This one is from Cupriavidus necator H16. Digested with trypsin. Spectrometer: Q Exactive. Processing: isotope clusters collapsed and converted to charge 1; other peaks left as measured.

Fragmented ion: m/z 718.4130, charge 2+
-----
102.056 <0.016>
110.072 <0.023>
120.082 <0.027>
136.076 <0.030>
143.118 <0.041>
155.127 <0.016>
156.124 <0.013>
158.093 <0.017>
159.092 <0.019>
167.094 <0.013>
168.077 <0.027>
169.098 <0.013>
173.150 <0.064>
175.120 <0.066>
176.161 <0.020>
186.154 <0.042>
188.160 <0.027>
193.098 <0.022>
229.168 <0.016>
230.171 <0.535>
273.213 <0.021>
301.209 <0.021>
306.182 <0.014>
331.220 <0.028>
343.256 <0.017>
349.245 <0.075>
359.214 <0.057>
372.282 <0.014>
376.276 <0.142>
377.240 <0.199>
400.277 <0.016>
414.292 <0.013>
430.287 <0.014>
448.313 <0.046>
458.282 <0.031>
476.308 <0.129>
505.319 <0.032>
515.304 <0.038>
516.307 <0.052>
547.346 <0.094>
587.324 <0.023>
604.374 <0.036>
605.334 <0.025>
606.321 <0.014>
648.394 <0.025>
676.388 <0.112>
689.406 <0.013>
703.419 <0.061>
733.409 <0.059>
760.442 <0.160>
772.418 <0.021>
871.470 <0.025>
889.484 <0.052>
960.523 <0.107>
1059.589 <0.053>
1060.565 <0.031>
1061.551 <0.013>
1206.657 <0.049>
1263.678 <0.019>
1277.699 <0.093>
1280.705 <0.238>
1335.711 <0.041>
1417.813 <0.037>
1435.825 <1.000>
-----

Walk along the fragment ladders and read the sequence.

At charge 2+, a precursor m/z of 718.4130 gives a neutral mass of 1434.811 Da.

y ladder from the C-terminus, baseline water + proton = 19.018:
y1 376.276: +357.258 = K(+229.16)
y2 505.319: +129.043 = E
y4 703.419: +198.100 = maybe P + T; order not shown
y5 760.442: +57.023 = G
y6 889.484: +129.042 = E
y7 960.523: +71.039 = A
y8 1059.589: +99.066 = V
The gap from the last y ion to the whole peptide (MH+) is 376.23, which corresponds to F with the terminal +229.16

Here is the b series, read from the N-terminus and starting from a proton (1.007):
b1 377.240: +376.233 = F with the terminal +229.16
b2 476.308: +99.068 = V
b3 547.346: +71.038 = A
b4 676.388: +129.042 = E
b5 733.409: +57.021 = G

Sequence with mass gaps: [TMT6plex]-FVAEG<198.100>EK[TMT6plex].

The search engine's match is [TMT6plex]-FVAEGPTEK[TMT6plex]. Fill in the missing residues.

PT accounts for the 198.100 gap (calc. 198.100).
Total: 1434.812 Da calculated, 1434.811 Da from the precursor.

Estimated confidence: near certain
Annotation:
- 102.056: immonium E
- 120.082: immonium F
- 230.171: whole tag
- 349.245: a_1
- 376.276: y_1
- 377.240: b_1
- 448.313: a_2
- 476.308: b_2
- 505.319: y_2
- 547.346: b_3
- 648.394: a_4
- 676.388: b_4
- 703.419: y_4
- 733.409: b_5
- 760.442: y_5
- 871.470: y_6-H2O
- 889.484: y_6
- 960.523: y_7
- 1059.589: y_8
- 1435.825: parent